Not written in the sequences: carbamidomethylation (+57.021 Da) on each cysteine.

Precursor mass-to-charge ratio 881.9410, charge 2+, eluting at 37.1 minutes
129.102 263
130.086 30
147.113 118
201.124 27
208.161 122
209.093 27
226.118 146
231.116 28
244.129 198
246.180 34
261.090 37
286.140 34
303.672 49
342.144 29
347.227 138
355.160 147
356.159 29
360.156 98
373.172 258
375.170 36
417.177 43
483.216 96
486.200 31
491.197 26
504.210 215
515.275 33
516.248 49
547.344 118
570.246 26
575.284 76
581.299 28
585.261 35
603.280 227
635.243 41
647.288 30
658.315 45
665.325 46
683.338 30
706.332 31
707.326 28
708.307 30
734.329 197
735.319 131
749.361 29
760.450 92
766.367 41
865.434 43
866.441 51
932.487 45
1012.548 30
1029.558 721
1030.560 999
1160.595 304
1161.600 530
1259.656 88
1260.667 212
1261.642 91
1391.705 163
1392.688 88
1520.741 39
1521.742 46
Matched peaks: y1 147.113, y2 246.180, y3 347.227, y5 547.344, y7 760.450, y10 1029.558, y10²⁺ 515.275, y11 1160.595, y12 1259.656, b2 244.129, b3 373.172, b4 504.210, b5 603.280, b6 734.329, y1-H2O 129.102, y1-NH3 130.086, b2-H2O 226.118, b3-H2O 355.160, b4-H2O 486.200, b5-H2O 585.261, a5 575.284, internal SI 201.124, internal MV 231.116, internal EM 261.090, internal EMV 360.156, internal PGDNV 483.216, internal EMVM 491.197
Suggested sequence: DKEMVMPGDNVSITVK
Probability: 99%
Modified residues: none
Chemical formula: C74H127N19O26S2
Cleavages seen: 10 of 15
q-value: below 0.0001

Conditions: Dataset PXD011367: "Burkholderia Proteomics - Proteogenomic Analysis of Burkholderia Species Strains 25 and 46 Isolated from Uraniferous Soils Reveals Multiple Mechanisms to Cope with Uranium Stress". Sample source (organism): Burkholderia sp. H5.7(2011). The sample: strain: SRS-46; genome: SAMN08567954; material: cells; treatment: uranyl nitrate; dose: 1000 µM uranium; time: 1 day; medium: 4 M medium with 0.04% yeast extract. The peptides come from proteins digested with trypsin. The spectra were recorded on Q Exactive.